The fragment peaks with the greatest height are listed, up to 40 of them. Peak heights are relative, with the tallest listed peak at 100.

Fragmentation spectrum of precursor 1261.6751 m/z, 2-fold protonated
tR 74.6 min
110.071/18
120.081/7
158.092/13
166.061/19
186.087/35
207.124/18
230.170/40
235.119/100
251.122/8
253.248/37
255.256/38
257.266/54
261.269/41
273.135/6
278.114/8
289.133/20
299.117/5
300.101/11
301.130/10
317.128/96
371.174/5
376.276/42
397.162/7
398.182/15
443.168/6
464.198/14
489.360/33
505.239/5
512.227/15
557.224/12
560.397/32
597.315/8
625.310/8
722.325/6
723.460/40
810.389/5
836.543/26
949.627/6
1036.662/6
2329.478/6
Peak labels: 376.276 -> y1 +K(+229.16), 489.360 -> y2 +L, 560.397 -> y3 +A, 723.460 -> y4 +Y, 836.543 -> y5 +I, 949.627 -> y6 +I, 1036.662 -> y7 +S, 186.087 -> b2 +NA, 317.128 -> b3 +M, 464.198 -> b4 +F, 299.117 -> b3-H2O, 300.101 -> b3-NH3, 158.092 -> a2, 289.133 -> a3, 207.124 -> internal PH-CO, 235.119 -> internal PH, 273.135 -> internal HY-CO, 278.114 -> internal YN, 301.130 -> internal HY, 398.182 -> internal PHY, 505.239 -> internal YNLN, 512.227 -> internal PHYN, 625.310 -> internal PHYNL, 110.071 -> immonium H, 120.081 -> immonium F, 230.170 -> tag ion
Peptide matches:
- NAMFVPHYNLNANSIIYALK(+229.16) [99%]
Modified residues: a TMT 6/10/11-plex tag on K20
Chemical formula: C114[13C]4H181N28[15N]O30S
Theoretical neutral mass: 2521.3354 Da
Error: +0.1 ppm
Measured neutral mass: 2521.336 Da
Order taken from the database: N1-A2, V5-N13

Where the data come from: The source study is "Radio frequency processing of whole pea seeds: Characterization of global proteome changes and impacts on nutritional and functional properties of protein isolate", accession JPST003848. The sample originates from Lathyrus oleraceus subsp. oleraceus. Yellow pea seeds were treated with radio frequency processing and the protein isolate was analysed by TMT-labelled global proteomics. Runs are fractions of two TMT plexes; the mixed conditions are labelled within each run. Conditions of this sample: material: seed protein isolate. Protease for the digest: trypsin. Instrument for these spectra: Q Exactive.